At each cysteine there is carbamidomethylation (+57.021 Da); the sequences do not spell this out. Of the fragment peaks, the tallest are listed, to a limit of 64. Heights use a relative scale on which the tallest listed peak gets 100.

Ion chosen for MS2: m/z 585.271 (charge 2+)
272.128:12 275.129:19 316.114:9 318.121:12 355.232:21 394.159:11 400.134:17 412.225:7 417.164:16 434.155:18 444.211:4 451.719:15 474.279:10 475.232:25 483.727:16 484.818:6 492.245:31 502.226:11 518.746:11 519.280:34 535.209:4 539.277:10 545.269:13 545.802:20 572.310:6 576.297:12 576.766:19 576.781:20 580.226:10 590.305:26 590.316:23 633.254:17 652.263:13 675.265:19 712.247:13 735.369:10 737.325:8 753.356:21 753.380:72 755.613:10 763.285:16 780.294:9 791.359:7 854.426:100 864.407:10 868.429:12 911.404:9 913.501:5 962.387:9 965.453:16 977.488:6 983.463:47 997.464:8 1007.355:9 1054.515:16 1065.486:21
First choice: DAETYAEKDK (prob. 99%)
Modified residues: none
Elemental formula: C49H76N12O21
Share of listed intensity explained: 50%
Bonds covered: 7 of 9
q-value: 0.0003
Source protein: Uncharacterized protein (CHLRE_09g393200v5, A0A2K3DDD4)
Position in protein: 550-559
Precursor neutral mass: 1168.527 Da
Residues whose order the peaks leave open: K8-K10
Peak identities: 854.426 is y7, 753.380 is y6, 983.463 is y8, 519.280 is y4, 492.245 is y8^2, 590.316 is y5, 576.766 is parent-NH3^2, 633.254 is b6-H2O, 483.727 is y8-NH3^2, 965.453 is y8-H2O, 417.164 is b4, 1054.515 is y9, 518.746 is y9-H2O^2, 394.159 is internal-ETY, 735.369 is y6-H2O, 580.226 is b5, 780.294 is b7, 316.114 is b3, 572.310 is y5-H2O, 444.211 is internal-AEKD

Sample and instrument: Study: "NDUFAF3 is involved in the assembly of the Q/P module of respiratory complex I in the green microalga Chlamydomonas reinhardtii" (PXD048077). Sample: Chlamydomonas reinhardtii. Experimental condition: material: purified mitochondria; extract: immunoprecipitation eluate. Digest: trypsin. Data were collected on Q Exactive.